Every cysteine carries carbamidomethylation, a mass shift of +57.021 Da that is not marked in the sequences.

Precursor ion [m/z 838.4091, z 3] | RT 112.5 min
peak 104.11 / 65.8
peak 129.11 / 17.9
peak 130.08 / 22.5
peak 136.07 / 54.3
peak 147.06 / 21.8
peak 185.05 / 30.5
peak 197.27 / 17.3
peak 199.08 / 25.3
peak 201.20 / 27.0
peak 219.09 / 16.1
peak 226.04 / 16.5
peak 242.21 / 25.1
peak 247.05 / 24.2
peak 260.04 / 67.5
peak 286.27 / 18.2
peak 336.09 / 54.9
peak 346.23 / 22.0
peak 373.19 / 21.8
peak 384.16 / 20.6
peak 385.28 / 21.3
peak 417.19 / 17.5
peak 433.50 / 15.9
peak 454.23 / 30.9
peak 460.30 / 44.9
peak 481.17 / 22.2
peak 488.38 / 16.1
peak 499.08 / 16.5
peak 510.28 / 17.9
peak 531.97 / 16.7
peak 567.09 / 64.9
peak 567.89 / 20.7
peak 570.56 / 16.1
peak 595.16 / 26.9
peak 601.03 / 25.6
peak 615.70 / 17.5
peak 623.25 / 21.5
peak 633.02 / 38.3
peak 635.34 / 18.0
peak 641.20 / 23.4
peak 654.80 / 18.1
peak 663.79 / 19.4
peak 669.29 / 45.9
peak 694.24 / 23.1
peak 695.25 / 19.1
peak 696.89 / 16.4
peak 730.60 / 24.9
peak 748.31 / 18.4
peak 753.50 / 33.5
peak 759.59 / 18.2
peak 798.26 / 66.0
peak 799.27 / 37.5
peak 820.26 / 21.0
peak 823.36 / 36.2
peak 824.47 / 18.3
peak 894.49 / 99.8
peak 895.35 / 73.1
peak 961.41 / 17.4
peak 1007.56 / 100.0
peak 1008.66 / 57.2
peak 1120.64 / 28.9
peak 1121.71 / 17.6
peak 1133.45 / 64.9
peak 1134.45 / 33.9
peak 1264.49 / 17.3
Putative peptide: VPEIRPPM[Oxidation]ALEAWCAEQDSGLK, probability 90%
Modified residues: oxidation on M8; Molecular formula: C109H173N29O35S2; Calculated mass: 2512.2090 Da; Matched intensity: 19%; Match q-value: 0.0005; Precursor neutral mass: 2512.205 Da
Labelled peaks:
129.11,y1-H2O
130.08,y1-NH3
147.06,y1
197.27,b2
242.21,y2-H2O
260.04,y2
633.02,y11++
1007.56,y9 or b9
1120.64,b10
1121.71,b10 isotope
1264.49,y11

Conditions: Derived from Salmonella phage SPN3US. Conditions of this sample: material: cells; medium: M9CA medium with glucose. Proteins were cut into peptides with trypsin. These spectra were measured on Orbitrap Fusion Lumos. MS2 resolution: low (0.5 m/z tolerance).